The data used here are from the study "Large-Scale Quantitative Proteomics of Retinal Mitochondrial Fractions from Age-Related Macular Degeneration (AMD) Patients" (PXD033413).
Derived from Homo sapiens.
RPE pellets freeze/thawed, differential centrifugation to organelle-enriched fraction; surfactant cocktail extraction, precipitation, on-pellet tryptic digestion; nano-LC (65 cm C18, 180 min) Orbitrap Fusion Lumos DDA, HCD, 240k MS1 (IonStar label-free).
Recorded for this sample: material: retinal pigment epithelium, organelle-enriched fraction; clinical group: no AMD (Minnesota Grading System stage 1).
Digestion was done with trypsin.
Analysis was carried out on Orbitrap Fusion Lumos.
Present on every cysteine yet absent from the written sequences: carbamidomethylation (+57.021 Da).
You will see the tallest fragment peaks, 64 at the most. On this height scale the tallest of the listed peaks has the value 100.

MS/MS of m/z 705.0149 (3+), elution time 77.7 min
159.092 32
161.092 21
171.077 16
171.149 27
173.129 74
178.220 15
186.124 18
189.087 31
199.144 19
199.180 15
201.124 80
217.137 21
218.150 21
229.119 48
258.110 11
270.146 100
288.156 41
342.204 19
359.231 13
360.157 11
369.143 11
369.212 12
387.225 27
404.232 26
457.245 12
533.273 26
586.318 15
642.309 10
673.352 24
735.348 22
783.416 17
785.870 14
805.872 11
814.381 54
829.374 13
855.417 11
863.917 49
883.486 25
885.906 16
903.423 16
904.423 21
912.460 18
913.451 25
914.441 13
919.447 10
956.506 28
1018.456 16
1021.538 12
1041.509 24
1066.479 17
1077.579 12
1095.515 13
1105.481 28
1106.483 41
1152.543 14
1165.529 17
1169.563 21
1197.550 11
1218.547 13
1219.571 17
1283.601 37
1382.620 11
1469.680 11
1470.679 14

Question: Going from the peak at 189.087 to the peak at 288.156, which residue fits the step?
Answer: The match is valine (V): gap 99.069, residue mass 99.068.

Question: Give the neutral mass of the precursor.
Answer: Subtract 1.00728 from the m/z and multiply the result by 3: 2112.023 Da.

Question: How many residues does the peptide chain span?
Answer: The peptide is 18 residues long.

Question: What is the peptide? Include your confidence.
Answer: TSVVVGTWNQEEHIEWAK, 99%

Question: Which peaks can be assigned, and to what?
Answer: {"218.150": "y2+", "404.232": "y3+", "533.273": "y4+", "783.416": "y6+", "912.460": "y7+", "1041.509": "y8+", "1169.563": "y9+", "1283.601": "y10+", "642.309": "y10++", "1469.680": "y11+", "735.348": "y11++", "785.870": "y12++", "814.381": "y13++", "863.917": "y14++", "913.451": "y15++", "189.087": "b2+", "288.156": "b3+", "387.225": "b4+", "855.417": "b15++", "201.124": "y2-NH3+", "1152.543": "y9-NH3+", "805.872": "y13-NH3++", "171.077": "b2-H2O+", "270.146": "b3-H2O+", "369.212": "b4-H2O+", "161.092": "a2+", "359.231": "a4+", "171.149": "internal-VV-CO", "199.144": "internal-VV", "258.110": "internal-QE", "159.092": "imm. W", "1470.679": "y11+ iso1"}

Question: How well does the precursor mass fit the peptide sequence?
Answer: The error is -2.2 ppm relative to the theoretical m/z of 705.0165.